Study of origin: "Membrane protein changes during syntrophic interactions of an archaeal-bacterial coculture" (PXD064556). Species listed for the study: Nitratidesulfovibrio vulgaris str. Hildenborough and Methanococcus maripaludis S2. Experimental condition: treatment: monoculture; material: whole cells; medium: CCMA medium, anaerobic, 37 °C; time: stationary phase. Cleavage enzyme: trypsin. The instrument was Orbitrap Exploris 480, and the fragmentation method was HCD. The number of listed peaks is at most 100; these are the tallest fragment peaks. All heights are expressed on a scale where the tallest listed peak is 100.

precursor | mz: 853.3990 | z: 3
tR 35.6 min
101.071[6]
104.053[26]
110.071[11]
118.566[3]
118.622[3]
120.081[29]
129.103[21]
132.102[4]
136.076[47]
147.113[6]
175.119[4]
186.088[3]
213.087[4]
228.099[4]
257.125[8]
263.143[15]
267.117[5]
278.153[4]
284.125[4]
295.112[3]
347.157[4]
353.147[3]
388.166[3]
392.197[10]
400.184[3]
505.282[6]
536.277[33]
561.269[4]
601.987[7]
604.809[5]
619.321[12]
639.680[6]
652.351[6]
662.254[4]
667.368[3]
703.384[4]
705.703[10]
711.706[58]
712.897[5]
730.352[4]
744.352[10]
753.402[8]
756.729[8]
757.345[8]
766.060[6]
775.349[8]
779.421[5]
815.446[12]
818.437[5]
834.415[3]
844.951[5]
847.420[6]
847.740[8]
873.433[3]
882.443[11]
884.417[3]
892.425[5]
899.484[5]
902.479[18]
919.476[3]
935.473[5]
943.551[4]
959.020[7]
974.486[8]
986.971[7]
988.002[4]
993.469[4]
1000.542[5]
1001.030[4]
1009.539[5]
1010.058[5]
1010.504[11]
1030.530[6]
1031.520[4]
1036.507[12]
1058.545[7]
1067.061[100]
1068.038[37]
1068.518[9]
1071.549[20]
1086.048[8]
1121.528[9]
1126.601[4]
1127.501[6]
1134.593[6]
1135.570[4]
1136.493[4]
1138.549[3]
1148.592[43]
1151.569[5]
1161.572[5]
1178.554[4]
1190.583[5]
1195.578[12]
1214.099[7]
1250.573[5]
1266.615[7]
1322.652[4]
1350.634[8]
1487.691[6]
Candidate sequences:
#1 SSATAEDLPDASFAGQQETFLNMK | 99%
Theoretical neutral mass: 2557.1642 Da
Mass error: +4.3 ppm
Matched intensity: 25%
Protein match: Phosphoenolpyruvate synthase (ppsA, Q6LY97)
Location: 120-143
Species: Methanococcus maripaludis
Measured neutral mass: 2557.175 Da
Assigned peaks: 101.07 is imm Q, 104.05 is imm M, 120.08 is imm F, 129.10 is y1-H2O, 147.11 is y1, 228.10 is b3-H2O, 257.13 is int(AGQ), 278.15 is y2, 284.13 is int(PDA), 347.16 is b4, 392.20 is y3, 400.18 is b5-H2O, 505.28 is y4, 561.27 is y9-NH3++, 652.35 is y5, 753.40 is y6, 757.35 is b8-H2O, 775.35 is b8, 882.44 is y7, 892.43 is y16++, 993.47 is y8-NH3, 1010.50 is y8, 1121.53 is y9-NH3, 1127.50 is b12-H2O, 1138.55 is y9, 1178.55 is y10-NH3, 1195.58 is y10, 1266.62 is y11